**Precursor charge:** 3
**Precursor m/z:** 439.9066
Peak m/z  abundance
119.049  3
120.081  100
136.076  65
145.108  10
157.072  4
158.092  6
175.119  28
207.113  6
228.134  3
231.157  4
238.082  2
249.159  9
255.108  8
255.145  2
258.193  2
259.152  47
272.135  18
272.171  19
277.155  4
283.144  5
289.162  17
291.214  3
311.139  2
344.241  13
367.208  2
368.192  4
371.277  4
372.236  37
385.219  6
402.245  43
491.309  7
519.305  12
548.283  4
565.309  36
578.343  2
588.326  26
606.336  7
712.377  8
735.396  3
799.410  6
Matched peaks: 120.081 is imm(F); 136.076 is imm(Y); 145.108 is tag ion; 158.092 is y(1)-NH3; 175.119 is y(1); 228.134 is internal LN; 231.157 is a(1); 249.159 is internal YL-CO; 259.152 is b(1); 272.135 is y(2)-NH3; 277.155 is internal YL; 283.144 is internal FY-CO; 289.162 is y(2); 311.139 is internal FY; 344.241 is a(2); 372.236 is b(2); 385.219 is y(3)-NH3; 402.245 is y(3); 491.309 is a(3); 519.305 is b(3); 548.283 is y(4)-NH3; 565.309 is y(4); 578.343 is a(4); 588.326 is b(4)-H2O; 606.336 is b(4); 712.377 is y(5); 735.396 is b(5)-H2O; 799.410 is y(6)
Top candidate: (+144.10)-NIFSFYLNR
Estimated confidence: 99%
Other candidates: nothing close
Precursor error: -1.5 ppm
Intensity explained: 90%
Backbone bonds with an ion: 8 of 8
Residues whose order the peaks leave open: none

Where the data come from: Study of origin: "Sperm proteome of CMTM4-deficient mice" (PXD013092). Species: Mus musculus. Sample details: material: sperm; itraq mix: Cmtm4 knockout and wild type. Proteins were digested with trypsin. The mass spectrometer was Q Exactive.